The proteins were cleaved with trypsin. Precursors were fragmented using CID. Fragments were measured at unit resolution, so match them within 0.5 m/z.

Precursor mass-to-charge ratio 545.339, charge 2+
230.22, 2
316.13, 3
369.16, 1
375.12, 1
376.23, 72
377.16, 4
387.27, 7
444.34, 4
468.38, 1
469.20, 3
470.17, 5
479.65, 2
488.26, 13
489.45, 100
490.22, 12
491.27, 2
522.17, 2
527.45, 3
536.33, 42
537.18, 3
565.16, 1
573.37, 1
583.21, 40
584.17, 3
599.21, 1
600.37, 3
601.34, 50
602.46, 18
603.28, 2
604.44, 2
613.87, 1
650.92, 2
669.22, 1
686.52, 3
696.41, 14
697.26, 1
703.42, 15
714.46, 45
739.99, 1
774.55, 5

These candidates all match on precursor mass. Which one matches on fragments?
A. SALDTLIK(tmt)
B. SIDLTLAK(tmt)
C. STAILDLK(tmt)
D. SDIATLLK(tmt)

D fits best. Ion types: b and y; matched: 8 for A, 4 for B, 5 for C and 10 for D.

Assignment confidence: 99%
Interpreted peaks: 316.13: b3, 376.23: y1, 377.16: y1 13C, 387.27: b4, 444.34: y6++, 470.17: b5-H2O, 488.26: b5, 489.45: y2, 536.33: parent-H2O++, 601.34: b6, 602.46: y3, 603.28: y3 13C, 696.41: b7-H2O, 697.26: b7-H2O 13C, 703.42: y4, 714.46: b7, 774.55: y5